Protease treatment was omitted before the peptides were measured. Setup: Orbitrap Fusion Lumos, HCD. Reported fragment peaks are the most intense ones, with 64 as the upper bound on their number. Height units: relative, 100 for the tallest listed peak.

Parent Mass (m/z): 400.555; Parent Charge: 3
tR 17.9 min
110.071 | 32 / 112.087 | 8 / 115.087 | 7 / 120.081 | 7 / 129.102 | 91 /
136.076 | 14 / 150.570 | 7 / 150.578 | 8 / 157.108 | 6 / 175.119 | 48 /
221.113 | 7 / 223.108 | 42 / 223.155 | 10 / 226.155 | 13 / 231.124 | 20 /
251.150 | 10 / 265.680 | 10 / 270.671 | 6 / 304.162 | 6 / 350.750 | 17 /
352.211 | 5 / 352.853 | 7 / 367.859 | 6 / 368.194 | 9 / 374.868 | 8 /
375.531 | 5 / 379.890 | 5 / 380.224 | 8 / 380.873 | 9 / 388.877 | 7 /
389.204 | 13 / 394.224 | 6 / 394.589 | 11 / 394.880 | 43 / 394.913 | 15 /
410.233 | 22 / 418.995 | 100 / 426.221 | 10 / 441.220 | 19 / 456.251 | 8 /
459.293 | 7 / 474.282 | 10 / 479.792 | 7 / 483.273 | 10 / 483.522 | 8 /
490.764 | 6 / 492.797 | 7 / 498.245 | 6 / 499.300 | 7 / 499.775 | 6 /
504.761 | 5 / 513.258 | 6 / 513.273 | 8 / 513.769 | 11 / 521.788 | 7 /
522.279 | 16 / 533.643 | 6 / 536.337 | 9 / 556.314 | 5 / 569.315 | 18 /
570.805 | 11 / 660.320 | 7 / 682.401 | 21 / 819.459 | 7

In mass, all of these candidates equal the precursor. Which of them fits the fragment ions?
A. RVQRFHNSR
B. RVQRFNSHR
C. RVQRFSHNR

Option C: RVQRFSHNR. b and y ions with a match: 6 for A, 6 for B and 8 for C.

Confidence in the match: 99%
Annotated peaks:
- 175.12: y1
- 394.88: parent-NH3^3+
- 110.07: immonium H
- 522.28: y8^2+
- 513.77: y8-NH3^2+
- 426.22: y3
- 513.27: b8^2+
- 456.25: b7^2+
- 112.09: immonium R-NH3
- 660.32: y5
- 120.08: b2-NH3^2+
- 513.26: y4
- 157.11: y1-H2O
- 270.67: b4^2+
- 504.76: b8-NH3^2+